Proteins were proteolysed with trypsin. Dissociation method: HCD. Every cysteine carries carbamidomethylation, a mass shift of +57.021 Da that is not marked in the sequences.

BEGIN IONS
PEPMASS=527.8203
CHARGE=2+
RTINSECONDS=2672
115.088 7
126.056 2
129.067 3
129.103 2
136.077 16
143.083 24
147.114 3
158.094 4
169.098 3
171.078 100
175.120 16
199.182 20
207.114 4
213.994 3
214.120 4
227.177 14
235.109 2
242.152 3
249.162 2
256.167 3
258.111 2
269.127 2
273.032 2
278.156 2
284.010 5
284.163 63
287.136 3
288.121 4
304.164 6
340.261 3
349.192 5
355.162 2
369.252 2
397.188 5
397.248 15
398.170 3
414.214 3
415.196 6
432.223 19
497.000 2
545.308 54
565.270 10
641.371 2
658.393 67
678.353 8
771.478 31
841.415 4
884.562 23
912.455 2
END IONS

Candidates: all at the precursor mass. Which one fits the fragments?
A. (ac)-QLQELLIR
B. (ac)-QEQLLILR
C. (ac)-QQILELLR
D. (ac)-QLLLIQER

Answer: D, (ac)-QLLLIQER.

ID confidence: very strong, 99%
Labelled peaks:
143.083	a1
158.094	y1-NH3
171.078	b1
175.120	y1
199.182	int(LL-CO)
227.177	int(LL)
242.152	int(IQ)
256.167	a2
258.111	int(QE)
284.163	b2
287.136	y2-NH3
304.164	y2
340.261	int(LLL)
369.252	a3
397.248	b3
414.214	y3-H2O
415.196	y3-NH3
432.223	y3
545.308	y4
641.371	y5-NH3
658.393	y5
771.478	y6
884.562	y7